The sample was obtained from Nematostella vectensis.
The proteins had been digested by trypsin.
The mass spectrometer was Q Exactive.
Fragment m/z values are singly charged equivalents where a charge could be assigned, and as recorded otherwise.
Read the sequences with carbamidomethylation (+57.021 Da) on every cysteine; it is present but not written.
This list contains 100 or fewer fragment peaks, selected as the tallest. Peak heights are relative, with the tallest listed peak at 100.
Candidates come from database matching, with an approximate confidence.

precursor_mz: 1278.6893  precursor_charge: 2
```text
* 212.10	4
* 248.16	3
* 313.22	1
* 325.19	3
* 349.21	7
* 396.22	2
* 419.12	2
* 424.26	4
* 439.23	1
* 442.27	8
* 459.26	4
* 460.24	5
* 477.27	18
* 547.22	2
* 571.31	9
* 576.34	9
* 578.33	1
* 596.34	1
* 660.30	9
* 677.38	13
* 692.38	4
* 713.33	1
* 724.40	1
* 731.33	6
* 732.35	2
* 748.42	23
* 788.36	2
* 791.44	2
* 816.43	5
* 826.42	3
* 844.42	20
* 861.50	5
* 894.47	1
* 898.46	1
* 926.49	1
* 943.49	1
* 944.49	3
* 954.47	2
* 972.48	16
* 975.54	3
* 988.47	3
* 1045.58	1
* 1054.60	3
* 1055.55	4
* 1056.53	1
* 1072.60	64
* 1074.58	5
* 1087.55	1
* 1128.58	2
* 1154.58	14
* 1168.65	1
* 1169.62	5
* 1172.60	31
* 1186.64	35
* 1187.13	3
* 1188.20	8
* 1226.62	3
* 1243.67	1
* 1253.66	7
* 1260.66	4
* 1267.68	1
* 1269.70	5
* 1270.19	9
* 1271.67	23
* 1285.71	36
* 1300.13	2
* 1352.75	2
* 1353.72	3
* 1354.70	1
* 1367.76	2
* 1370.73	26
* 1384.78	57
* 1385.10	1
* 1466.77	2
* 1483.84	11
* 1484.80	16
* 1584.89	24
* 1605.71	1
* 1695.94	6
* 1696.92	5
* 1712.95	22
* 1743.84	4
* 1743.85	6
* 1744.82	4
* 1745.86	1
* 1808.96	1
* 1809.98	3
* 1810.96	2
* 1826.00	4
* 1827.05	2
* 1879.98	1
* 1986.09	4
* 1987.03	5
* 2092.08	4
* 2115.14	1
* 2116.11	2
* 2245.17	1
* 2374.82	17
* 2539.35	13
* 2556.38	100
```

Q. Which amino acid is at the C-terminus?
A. Lysine (K).

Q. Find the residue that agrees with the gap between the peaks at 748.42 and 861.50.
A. Gap: 113.08 | Match: leucine or isoleucine (L/I) | Residue mass: 113.08

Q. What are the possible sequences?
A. ALKEECIQTVVVNPNIATVQTTK, secure

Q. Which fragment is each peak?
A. {"248.16": "y2 +TK", "349.21": "y3 +T", "477.27": "y4 +Q", "576.34": "y5 +V", "677.38": "y6 +T", "748.42": "y7 +A", "861.50": "y8 +I", "975.54": "y9 +N", "1072.60": "y10 +P", "1186.64": "y11 +N", "1285.71": "y12 +V", "1384.78": "y13 +V", "1483.84": "y14 +V", "1584.89": "y15 +T", "1712.95": "y16 +Q", "1986.09": "y18 +CI", "313.22": "b3 +ALK", "442.27": "b4 +E", "571.31": "b5 +E", "731.33": "b6 +C", "844.42": "b7 +I", "972.48": "b8 +Q", "1172.60": "b10 +TV", "1271.67": "b11 +V", "1370.73": "b12 +V", "1808.96": "b16", "1879.98": "b17 +A", "459.26": "y4-H2O", "460.24": "y4-NH3", "1054.60": "y10-H2O", "1168.65": "y11-H2O", "1169.62": "y11-NH3", "1367.76": "y13-NH3", "1695.94": "y16-NH3", "424.26": "b4-H2O", "713.33": "b6-H2O", "826.42": "b7-H2O", "954.47": "b8-H2O", "1154.58": "b10-H2O", "1253.66": "b11-H2O", "1353.72": "b12-NH3", "1466.77": "b13-H2O", "816.43": "a7", "944.49": "a8", "1243.67": "a11", "1269.70": "prec-H2O++", "1270.19": "prec-NH3++", "2556.38": "prec", "212.10": "internal-NP", "325.19": "internal-PNI", "396.22": "internal-PNIA", "419.12": "internal-EEC", "439.23": "internal-NPNI", "547.22": "internal-KEEC", "596.34": "internal-PNIATV"}

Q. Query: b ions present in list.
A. b3, b4, b5, b6, b7, b8, b10, b11, b12, b16 and b17.